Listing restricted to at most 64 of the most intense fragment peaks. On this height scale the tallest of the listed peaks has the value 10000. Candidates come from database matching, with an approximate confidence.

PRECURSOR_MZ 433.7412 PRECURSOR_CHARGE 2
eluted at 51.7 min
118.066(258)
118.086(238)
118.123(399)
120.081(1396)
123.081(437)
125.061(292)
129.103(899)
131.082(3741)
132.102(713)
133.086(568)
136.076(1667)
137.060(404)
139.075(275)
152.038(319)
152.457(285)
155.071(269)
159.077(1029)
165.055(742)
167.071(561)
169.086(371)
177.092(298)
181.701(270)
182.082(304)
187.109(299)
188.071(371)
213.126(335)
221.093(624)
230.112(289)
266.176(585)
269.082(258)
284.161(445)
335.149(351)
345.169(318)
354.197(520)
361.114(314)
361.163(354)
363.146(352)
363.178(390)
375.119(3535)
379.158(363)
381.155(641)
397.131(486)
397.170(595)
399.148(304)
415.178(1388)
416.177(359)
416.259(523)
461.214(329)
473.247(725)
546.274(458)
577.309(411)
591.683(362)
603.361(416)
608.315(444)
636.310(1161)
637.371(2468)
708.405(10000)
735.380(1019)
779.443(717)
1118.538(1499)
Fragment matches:
y1 +L 132.10
y5 637.37
y6 +A 708.41
y7 +A 779.44
b2 +SA 159.08
b3 +A 230.11
b5 +SR 473.25
b6 +Y 636.31
b7 +V 735.38
a2 131.08
a6 608.32
imm. Y 136.08
Peptide candidates:
1. SAASRYVL: 0.99
PTMs: none | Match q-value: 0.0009 | Species: Homo sapiens | Residues the ladder does not order: S4-R5

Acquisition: This one is from Homo sapiens. Recorded for this sample: material: primary tumor tissue (colon); clinical group: colorectal signet ring cell carcinoma; extract: HLA class I peptides (W6/32 immunoprecipitation). The peptides were not produced by a protease digestion step. MS/MS acquired on Orbitrap Ascend.